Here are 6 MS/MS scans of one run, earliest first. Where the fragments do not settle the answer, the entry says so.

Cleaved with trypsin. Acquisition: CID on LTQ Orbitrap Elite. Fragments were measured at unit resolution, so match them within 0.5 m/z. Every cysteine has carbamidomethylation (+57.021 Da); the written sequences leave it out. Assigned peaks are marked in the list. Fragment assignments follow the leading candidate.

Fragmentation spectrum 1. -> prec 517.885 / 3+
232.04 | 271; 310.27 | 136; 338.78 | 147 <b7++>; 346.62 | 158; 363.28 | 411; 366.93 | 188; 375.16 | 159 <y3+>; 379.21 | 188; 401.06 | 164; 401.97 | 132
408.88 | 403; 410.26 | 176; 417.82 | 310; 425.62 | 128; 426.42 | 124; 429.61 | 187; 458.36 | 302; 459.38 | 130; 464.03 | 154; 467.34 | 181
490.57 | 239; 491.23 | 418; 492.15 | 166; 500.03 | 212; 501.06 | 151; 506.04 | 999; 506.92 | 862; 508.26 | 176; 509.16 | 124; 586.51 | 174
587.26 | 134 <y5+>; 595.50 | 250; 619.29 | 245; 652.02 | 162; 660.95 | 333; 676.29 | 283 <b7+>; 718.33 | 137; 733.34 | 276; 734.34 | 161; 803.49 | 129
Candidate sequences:
- (+42.01)-MATDGASCEPDLSR (0.50)

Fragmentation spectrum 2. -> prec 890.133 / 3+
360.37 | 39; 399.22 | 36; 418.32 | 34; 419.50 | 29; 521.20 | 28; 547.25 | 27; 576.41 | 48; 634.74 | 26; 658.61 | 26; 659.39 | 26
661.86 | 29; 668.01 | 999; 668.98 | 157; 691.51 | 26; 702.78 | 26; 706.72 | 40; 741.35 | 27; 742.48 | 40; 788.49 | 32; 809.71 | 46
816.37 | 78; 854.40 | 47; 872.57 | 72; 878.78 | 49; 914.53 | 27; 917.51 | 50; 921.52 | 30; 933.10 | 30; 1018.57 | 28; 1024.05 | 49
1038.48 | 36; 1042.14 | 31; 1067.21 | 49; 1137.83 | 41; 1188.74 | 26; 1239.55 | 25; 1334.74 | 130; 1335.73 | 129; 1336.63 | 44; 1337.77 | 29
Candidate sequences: unassigned

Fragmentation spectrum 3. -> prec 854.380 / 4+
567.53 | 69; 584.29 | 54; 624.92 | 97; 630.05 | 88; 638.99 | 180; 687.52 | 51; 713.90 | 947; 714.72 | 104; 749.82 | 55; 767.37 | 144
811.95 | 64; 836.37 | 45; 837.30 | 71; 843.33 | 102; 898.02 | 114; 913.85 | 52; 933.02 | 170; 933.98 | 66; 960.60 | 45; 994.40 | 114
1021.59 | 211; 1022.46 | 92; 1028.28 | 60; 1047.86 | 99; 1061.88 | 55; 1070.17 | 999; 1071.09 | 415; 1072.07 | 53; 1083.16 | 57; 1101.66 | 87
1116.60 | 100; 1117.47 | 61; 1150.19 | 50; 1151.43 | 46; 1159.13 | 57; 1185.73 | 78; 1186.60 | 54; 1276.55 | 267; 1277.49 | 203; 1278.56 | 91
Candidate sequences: no peptide assigned

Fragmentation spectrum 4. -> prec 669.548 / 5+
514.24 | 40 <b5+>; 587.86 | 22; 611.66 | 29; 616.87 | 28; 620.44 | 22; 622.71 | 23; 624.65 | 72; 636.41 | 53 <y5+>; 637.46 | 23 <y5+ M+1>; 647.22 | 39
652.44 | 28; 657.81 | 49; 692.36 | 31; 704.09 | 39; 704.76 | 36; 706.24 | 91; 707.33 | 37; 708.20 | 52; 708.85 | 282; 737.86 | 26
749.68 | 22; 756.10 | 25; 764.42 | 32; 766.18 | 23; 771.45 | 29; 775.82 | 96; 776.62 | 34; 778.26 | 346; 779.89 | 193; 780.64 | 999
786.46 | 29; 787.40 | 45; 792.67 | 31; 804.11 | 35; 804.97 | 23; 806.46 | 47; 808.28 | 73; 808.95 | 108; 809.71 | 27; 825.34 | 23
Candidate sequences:
- LLGDDPKEEEKLESHLQNLSTLM(+15.99)APTYKK (0.90)

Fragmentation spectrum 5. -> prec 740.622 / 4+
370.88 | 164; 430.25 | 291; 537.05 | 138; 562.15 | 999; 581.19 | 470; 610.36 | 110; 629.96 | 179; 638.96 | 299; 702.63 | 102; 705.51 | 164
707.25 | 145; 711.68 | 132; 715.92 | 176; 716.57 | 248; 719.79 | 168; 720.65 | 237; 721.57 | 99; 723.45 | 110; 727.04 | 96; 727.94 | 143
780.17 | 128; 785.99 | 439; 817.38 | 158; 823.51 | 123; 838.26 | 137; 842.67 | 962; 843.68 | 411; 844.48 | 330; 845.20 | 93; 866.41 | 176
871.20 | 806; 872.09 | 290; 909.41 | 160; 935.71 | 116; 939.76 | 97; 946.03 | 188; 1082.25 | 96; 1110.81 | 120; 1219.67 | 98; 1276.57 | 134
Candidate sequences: no reliable match

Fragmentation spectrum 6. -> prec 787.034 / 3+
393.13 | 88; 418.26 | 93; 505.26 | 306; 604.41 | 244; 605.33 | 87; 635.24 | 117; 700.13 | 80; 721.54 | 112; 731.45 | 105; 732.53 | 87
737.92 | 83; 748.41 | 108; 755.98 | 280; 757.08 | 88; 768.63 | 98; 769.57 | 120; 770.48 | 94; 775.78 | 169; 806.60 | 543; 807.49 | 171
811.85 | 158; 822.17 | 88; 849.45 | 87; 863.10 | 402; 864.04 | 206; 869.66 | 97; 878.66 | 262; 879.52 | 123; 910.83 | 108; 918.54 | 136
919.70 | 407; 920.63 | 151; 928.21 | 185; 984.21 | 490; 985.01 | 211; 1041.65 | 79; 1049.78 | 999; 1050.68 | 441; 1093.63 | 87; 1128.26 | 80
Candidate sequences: unassigned